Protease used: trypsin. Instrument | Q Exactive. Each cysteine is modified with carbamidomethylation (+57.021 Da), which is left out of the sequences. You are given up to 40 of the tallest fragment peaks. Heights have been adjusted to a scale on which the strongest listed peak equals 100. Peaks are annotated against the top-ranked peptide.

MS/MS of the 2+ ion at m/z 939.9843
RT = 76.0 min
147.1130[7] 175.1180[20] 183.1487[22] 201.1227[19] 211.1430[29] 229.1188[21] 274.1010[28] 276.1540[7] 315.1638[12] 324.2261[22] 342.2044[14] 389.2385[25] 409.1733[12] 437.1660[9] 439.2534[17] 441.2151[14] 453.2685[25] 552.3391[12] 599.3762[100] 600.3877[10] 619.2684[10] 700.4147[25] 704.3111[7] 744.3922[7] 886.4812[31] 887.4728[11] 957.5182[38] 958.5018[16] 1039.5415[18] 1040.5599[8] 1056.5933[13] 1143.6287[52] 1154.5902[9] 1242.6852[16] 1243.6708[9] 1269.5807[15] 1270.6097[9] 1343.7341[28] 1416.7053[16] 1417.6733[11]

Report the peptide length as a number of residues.
Peptide length = 18 residues.

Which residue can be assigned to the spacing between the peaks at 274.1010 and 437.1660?
The spacing of 163.0650 matches tyrosine (Y), whose residue mass is 163.0633.

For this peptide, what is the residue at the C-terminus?
Residue: arginine (R).

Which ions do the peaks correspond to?
175.12 [y(1)+]; 700.41 [y(6)+]; 886.48 [y(8)+]; 957.52 [y(9)+]; 1056.59 [y(10)+]; 1143.63 [y(11)+]; 1242.69 [y(12)+]; 1343.73 [y(13)+]; 274.10 [b(3)+]; 437.17 [b(4)+]; 619.27 [b(6)-H2O+]; 409.17 [a(4)+]; 315.16 [int(SVAG)]

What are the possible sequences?
* TGDYVTVSVAGEPVMVVR: 99%

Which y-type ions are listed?
y1, y6, y8, y9, y10, y11, y12 and y13.